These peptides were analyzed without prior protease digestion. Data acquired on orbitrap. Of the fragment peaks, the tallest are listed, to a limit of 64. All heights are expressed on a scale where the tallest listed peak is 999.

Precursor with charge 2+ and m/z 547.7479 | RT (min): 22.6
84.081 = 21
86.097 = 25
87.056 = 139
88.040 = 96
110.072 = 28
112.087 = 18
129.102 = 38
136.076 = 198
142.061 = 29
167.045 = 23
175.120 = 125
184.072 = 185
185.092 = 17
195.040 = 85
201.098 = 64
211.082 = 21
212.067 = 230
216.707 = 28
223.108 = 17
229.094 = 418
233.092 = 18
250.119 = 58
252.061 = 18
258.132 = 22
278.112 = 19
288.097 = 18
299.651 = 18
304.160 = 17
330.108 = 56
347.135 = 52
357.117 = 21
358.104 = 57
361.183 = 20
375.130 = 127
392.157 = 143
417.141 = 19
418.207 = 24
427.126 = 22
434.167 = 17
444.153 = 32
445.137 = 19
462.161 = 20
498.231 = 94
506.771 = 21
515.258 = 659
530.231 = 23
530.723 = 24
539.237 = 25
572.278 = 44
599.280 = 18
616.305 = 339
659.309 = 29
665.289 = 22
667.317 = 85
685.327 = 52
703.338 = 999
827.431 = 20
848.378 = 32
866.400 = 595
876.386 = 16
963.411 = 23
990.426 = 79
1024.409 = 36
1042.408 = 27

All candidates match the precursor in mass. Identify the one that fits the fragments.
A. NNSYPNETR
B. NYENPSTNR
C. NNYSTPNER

NNYSTPNER, listed as C.

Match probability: 0.99
Fragment ions:
- y1, 175.120
- y2, 304.160
- y3, 418.207
- y4, 515.258
- y4²⁺, 258.132
- y5, 616.305
- y6, 703.338
- y7, 866.400
- b2, 229.094
- b3, 392.157
- y4-NH3, 498.231
- y5-NH3, 599.280
- y5-H2O²⁺, 299.651
- y6-H2O, 685.327
- y8-NH3, 963.411
- b2-H2O, 211.082
- b2-NH3, 212.067
- b3-NH3, 375.130
- b4-NH3, 462.161
- a1, 87.056
- a2, 201.098
- prec-NH3²⁺, 539.237
- internal NY-CO, 250.119
- internal NY, 278.112
- immonium R-NH3, 112.087
- immonium Y, 136.076